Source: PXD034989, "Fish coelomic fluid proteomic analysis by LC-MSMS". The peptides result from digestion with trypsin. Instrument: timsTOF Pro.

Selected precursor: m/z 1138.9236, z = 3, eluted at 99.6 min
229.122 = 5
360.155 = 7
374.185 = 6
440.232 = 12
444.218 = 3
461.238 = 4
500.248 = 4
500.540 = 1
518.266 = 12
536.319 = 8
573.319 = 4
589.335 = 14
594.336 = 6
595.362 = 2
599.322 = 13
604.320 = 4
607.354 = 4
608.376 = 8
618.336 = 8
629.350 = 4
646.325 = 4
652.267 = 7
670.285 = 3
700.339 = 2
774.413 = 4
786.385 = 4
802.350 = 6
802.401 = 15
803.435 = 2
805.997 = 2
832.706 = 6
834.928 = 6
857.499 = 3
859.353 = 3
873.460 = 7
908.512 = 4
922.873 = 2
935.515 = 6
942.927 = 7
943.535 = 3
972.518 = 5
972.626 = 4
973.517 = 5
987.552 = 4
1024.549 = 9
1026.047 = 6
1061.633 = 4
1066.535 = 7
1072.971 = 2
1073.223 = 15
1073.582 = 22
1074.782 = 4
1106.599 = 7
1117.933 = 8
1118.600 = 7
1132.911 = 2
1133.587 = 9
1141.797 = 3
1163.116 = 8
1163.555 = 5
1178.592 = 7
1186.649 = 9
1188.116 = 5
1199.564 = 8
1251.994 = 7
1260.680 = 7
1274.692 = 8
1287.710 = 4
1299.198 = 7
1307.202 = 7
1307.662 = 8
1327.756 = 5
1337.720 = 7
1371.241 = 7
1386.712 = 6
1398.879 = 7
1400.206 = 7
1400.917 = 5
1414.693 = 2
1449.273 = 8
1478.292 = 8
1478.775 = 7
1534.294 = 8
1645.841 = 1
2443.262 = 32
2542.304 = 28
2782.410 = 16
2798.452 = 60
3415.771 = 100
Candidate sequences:
1. TVM(ox)LGVGQAVAC(cam)IDDLNAGLLTLSELHAFTLR	strong, 90%
Mods: oxidation on M3 and carbamidomethylation on C12
Formula: C149H248N40O47S2
Theoretical neutral mass: 3413.7687 Da
Error: -5.8 ppm
Bond coverage: 15 of 31
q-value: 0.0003
Protein match: Hemoglobin embryonic subunit alpha-like (LOC116059739, A0A8C9X054)
Position in protein: 140-171
Residues the ladder does not order: T1-M3, A11-C12, I13-L21, S24-E25, L26-H27, F29-R32
Matched peaks: b4 (461.238); b5-H2O (500.248); b5 (518.266); y4 (536.319); y5-H2O (589.335); b6-H2O (599.322); y5 (607.354); a8 (774.413); b8 (802.401); y7 (857.499); b9 (873.460); b10 (972.518); b10 M+1 (973.517); y9 (1073.582); y20++ (1106.599); parent-H2O+++ (1132.911); y10 (1186.649); y11 (1287.710); y24++ (1307.202); y25++ (1371.241); b14-NH3 (1414.693); y27++ (1449.273); y29++ (1534.294); y22 (2443.262); y23 (2542.304); y26 (2798.452)